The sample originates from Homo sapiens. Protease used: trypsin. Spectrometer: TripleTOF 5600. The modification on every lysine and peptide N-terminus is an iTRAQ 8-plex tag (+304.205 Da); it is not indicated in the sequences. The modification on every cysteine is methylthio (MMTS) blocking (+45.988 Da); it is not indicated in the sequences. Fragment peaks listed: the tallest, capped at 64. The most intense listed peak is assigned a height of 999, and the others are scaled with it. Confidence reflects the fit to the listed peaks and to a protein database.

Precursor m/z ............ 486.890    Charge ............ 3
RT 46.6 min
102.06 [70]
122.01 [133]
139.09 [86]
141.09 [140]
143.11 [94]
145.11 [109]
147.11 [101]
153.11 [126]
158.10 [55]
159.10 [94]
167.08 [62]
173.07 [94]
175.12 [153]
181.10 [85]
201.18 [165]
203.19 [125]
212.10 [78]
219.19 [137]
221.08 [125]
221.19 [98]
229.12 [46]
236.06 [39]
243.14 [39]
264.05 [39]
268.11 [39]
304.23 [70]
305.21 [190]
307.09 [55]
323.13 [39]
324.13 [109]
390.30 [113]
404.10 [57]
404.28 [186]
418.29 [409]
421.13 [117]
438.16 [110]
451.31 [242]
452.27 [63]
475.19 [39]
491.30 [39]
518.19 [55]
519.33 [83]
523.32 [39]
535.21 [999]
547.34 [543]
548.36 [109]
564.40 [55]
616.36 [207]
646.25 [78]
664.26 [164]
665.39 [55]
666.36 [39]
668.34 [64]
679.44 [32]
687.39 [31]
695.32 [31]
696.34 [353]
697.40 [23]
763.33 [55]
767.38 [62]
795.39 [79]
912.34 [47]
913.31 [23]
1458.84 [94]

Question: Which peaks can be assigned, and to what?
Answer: 175.12 = y1 +R; 438.16 = y3 +NC; 535.21 = y4 +P; 268.11 = y4^2+; 664.26 = y5 +E; 763.33 = y6 +V; 418.29 = b1 +L; 547.34 = b2 +E; 696.34 = b3 +C; 795.39 = b4 +V; 158.10 = y1-NH3; 307.09 = y2-NH3; 421.13 = y3-NH3; 518.19 = y4-NH3; 646.25 = y5-H2O; 390.30 = a1; 668.34 = a3; 212.10 = internal-PN; 264.05 = internal-NC; 102.06 = E immonium

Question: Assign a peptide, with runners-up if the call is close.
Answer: LECVEPNCR (99%)